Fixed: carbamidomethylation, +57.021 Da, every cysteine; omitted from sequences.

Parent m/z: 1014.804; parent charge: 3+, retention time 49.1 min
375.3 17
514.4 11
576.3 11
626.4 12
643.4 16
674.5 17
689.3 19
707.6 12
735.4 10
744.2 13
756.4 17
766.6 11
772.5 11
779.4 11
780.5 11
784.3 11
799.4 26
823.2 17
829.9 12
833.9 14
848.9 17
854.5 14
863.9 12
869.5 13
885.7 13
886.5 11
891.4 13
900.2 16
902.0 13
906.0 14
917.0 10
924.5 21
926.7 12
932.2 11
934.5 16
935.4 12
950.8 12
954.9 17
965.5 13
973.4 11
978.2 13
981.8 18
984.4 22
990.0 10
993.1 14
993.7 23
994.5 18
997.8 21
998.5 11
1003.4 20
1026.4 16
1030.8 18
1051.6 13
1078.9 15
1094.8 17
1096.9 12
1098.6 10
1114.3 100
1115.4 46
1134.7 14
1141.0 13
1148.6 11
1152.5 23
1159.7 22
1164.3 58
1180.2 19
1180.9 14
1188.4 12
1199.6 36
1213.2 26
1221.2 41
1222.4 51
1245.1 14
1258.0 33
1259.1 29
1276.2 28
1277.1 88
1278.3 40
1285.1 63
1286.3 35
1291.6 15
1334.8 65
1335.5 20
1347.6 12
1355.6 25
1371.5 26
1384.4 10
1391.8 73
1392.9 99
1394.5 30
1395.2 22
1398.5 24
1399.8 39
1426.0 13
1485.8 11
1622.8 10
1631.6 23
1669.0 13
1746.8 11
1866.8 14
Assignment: M[Oxidation]INVQDVAECPHFSPFADELTDYVTK
Reliability: fairly confident
Modifications: oxidation on M1 | Molecular formula: C134H200N32O45S2 | Monoisotopic mass: 3041.3787 Da | Bond coverage: 10 of 25 | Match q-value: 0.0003 | From protein: Phosphodiesterase (Pde6b, A6KPF9) | Protein positions: 148-173 | Organism: Rattus norvegicus | Neutral mass: 3041.390 Da | Residues the ladder does not order: M1-I2, D6-V7, E9-C10, H12-F13, P15-K26
Fragment matches: b_3+ 375.3; b_13++ 779.4; b_7-NH3+ 799.4; b_14++ 823.2; b_8-H2O+ 869.5; y_15++ 885.7; b_9-H2O+ 998.5; y_18++ 1078.9; y_19++ 1114.3; y_21++ 1221.2; b_22-H2O++ 1258.0; y_22++ 1285.1; y_23++ 1334.8; y_24++ 1391.8; y_12+ or b_24++ 1398.5; y_13+ 1485.8; y_16+ 1866.8

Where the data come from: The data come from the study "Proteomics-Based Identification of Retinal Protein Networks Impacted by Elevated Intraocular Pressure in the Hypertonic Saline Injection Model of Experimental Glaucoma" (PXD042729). Species: Rattus norvegicus. Conditions of this sample: strain: Brown Norway; material: retina. The proteins were cleaved with trypsin. Spectra from LTQ Orbitrap Velos. Expect fragment mass errors of up to 0.5 m/z.